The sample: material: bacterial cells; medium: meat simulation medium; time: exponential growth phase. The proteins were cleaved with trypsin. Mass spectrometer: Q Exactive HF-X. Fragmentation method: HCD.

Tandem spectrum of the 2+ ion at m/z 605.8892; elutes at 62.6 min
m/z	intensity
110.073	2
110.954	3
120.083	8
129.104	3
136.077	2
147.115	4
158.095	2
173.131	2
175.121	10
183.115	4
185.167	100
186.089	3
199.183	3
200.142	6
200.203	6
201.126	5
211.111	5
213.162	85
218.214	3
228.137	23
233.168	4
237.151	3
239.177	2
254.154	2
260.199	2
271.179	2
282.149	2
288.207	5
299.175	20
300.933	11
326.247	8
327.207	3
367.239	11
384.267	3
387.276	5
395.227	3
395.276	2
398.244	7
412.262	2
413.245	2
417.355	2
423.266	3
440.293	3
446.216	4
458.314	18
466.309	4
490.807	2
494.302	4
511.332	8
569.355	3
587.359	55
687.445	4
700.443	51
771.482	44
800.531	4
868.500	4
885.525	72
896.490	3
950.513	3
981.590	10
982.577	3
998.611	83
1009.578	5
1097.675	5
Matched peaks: 175.121 [y1], 288.207 [y2], 387.276 [y3], 458.314 [y4], 587.359 [y5], 700.443 [y6], 771.482 [y7], 885.525 [y8], 998.611 [y9], 1097.675 [y10], 213.162 [b2], 326.247 [b3], 440.293 [b4], 511.332 [b5], 158.095 [y1-17], 271.179 [y2-17], 868.500 [y8-17], 981.590 [y9-17], 490.807 [y9-18^2], 423.266 [b4-17], 494.302 [b5-17], 185.167 [a2], 186.089 [internal-NA], 200.142 [internal-LN-28], 228.137 [internal-LN], 299.175 [internal-LNA], 327.207 [internal-VLN], 398.244 [internal-VLNA], 412.262 [internal-LNAI], 413.245 [internal-IEAV]
Best candidate: LVLNAIEAVLR (prob. 99%)
Chemical formula: C55H99N15O15
Monoisotopic mass: 1209.7445 Da
Mass error: +16.0 ppm
Bond coverage: 10 of 10
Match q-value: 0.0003
Observed mass: 1209.764 Da
Order not shown by the fragments: none